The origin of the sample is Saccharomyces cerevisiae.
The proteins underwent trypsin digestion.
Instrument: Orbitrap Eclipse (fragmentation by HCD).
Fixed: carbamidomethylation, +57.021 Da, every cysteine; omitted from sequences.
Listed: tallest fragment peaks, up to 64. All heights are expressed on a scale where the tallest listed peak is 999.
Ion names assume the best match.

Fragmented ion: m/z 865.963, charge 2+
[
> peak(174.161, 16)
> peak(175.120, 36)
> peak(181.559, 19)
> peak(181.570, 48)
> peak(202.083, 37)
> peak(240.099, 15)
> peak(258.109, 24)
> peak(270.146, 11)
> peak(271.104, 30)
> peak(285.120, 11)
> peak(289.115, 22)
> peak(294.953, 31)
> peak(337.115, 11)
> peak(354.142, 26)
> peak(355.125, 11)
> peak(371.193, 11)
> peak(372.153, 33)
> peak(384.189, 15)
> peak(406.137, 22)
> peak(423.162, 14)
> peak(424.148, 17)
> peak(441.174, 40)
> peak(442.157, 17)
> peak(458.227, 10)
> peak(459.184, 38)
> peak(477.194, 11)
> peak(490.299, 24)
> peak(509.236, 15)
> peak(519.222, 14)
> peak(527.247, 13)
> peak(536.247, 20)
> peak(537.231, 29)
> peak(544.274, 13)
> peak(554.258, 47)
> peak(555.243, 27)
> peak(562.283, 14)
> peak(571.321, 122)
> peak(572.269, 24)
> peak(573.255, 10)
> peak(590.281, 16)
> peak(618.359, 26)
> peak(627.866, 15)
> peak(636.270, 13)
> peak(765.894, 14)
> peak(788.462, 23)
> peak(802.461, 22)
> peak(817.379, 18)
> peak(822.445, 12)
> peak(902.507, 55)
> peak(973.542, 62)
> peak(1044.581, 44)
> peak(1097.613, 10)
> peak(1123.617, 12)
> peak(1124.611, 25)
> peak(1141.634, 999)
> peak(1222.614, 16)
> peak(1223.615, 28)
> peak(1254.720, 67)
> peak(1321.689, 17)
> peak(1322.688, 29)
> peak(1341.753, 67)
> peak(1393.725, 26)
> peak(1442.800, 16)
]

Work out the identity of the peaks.
| m/z | ion |
|---|---|
| 175.120 | y(1) |
| 490.299 | y(4) |
| 618.359 | y(5) |
| 788.462 | y(6) |
| 902.507 | y(7) |
| 973.542 | y(8) |
| 1044.581 | y(9) |
| 1141.634 | y(10) |
| 571.321 | y(10) 2+ |
| 1254.720 | y(11) |
| 627.866 | y(11) 2+ |
| 1341.753 | y(12) |
| 1442.800 | y(13) |
| 822.445 | y(15) 2+ |
| 202.083 | b(2) |
| 289.115 | b(3) |
| 477.194 | b(5) |
| 590.281 | b(6) |
| 1123.617 | y(10)-H2O |
| 1124.611 | y(10)-NH3 |
| 271.104 | b(3)-H2O |
| 372.153 | b(4)-H2O |
| 459.184 | b(5)-H2O |
| 572.269 | b(6)-H2O |
| 573.255 | b(6)-NH3 |
| 1223.615 | b(12)-H2O |
| 562.283 | a(6) |

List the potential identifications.
SNSTSLPAANK[Acetyl]QTTIR - confident

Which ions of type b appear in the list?
b2, b3, b5 and b6.

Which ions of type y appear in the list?
y1, y4, y5, y6, y7, y8, y9, y10, y11, y12, y13 and y15.